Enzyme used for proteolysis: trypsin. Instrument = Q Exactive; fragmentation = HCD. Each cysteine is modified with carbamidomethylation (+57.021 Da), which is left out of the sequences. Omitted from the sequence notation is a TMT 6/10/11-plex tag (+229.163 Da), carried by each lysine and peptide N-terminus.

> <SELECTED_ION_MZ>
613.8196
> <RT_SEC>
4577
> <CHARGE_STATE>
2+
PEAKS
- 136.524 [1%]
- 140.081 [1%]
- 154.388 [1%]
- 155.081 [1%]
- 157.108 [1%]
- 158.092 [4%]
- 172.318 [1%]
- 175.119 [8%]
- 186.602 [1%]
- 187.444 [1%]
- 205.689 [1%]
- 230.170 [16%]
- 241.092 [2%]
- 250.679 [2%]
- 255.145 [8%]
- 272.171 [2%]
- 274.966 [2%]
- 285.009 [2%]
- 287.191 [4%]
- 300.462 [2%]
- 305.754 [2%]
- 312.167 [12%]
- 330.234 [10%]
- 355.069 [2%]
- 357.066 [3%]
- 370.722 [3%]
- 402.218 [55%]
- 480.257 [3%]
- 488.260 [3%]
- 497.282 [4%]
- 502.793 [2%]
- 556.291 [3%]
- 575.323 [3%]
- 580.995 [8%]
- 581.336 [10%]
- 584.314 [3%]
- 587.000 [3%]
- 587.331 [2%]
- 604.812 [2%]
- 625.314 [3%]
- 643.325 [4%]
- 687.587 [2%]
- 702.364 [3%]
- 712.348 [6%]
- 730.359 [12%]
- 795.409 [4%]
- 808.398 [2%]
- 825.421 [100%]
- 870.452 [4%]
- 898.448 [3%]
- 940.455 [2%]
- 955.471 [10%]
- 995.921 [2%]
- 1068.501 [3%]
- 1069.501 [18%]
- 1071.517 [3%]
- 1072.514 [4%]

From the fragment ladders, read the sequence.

Precursor (2+) at m/z 613.8196: neutral mass 1225.625 Da.

y-ion ladder, read starting at the C-terminus, from H2O plus a proton (19.018):
y1 175.119: +156.101 = R
y2 272.171: +97.052 = P
y? 497.282: +225.111 = a gap (could be P + Q, in either order)
y? 584.314: +87.032 = S
y? 825.421: +241.107 = an unassigned stretch
y? 940.455: +115.034 = D
Delta (MH+ - last y): 286.18 = G with the terminal +229.16

b ions in order from the N-terminus, measured from a proton (1.007):
b1 287.191: +286.184 = G with the terminal +229.16
b2 402.218: +115.027 = D
b4 556.291: +154.073 = a gap (could be G + P, in either order)
b5 643.325: +87.034 = S
b6 730.359: +87.034 = S
b8 898.448: +168.089 = a gap (could be A + P, in either order)
b9 955.471: +57.023 = G
Delta (MH+ - H2O - last b): 253.15 = a gap (could be P + R, in either order)

What the steps support is GD{154.073}SS{168.089}GPR; they leave the rest open.

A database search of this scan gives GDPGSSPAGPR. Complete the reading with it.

PG weighs 154.074, for the gap of 154.073.
PA weighs 168.090, for the gap of 168.089.
The whole peptide comes to 1225.625 Da, against 1225.625 measured.

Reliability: almost certain, 99%
Identified fragments:
y1+: 175.12
y2+: 272.17
y5+: 497.28
y6+: 584.31
y9+: 825.42
y10+: 940.46
b1+: 287.19
b2+: 402.22
b4+: 556.29
b5+: 643.33
b6+: 730.36
b8+: 898.45
b9+: 955.47
y1-H2O+: 157.11
y1-NH3+: 158.09
y2-NH3+: 255.15
y3-NH3+: 312.17
y5-NH3+: 480.26
y9-NH3+: 808.40
b5-H2O+: 625.31
b6-H2O+: 712.35
a6+: 702.36
a8+: 870.45
p-H2O++: 604.81
internal PG: 155.08
whole tag: 230.17